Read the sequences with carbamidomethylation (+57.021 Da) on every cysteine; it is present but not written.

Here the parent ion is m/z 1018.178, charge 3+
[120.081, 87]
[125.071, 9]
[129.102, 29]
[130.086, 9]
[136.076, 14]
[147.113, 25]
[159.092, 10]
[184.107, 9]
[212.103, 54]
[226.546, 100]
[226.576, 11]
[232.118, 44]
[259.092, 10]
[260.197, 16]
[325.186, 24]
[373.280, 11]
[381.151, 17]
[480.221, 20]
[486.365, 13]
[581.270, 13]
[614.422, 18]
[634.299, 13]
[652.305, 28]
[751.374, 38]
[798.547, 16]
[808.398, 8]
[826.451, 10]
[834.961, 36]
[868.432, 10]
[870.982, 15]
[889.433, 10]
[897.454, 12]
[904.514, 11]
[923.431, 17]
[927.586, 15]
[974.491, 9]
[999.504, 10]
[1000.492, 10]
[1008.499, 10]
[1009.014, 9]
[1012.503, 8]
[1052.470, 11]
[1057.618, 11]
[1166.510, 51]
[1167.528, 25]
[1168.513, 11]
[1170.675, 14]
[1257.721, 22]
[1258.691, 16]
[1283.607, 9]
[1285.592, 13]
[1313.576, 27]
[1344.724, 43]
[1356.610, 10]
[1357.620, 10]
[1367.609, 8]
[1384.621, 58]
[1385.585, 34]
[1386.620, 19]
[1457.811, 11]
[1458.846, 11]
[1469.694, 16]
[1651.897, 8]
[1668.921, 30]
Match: DAGHVTAVGDEGGFAPNLSSNEEAIQLLIK
Assignment confidence: 0.99
PTMs: none
Chemical formula: C132H210N36O47
Monoisotopic mass: 3051.5149 Da
Matched intensity: 63%
Bonds covered: 22 of 29
Residues the ladder does not order: D1-H4, P16-N17, N21-E22, A24-I25
Assigned peaks: 120.08 imm(F), 1384.62 b_15, 212.10 int(PN), 1166.51 b_13, 1344.72 y_12, 751.37 b_8, 834.96 y_15^2, 1668.92 y_15, 129.10 y_1-H2O, 652.31 b_7, 1313.58 b_14, 147.11 y_1, 325.19 int(PNL), 1257.72 y_11, 480.22 b_5, 614.42 y_5, 923.43 b_10, 381.15 b_4, 260.20 y_2, 798.55 y_7, 927.59 y_8, 1170.68 y_10, 486.37 y_4, 634.30 b_7-H2O, 581.27 b_6, 1052.47 b_11, 373.28 y_3, 1457.81 y_13, 259.09 int(EE), 826.45 y_15-NH3^2, 130.09 y_1-NH3, 184.11 int(PN-CO), 808.40 b_9, 1651.90 y_15-NH3, 1012.50 p-NH3^3

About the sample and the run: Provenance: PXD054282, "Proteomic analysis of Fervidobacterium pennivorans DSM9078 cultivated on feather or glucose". Sample source (organism): Fervidobacterium pennivorans DSM 9078. Experimental condition: strain: DSM 9078; genome: CP003260. Proteins were subjected to digestion with trypsin. The experiment used Orbitrap Exploris 480 as its mass spectrometer.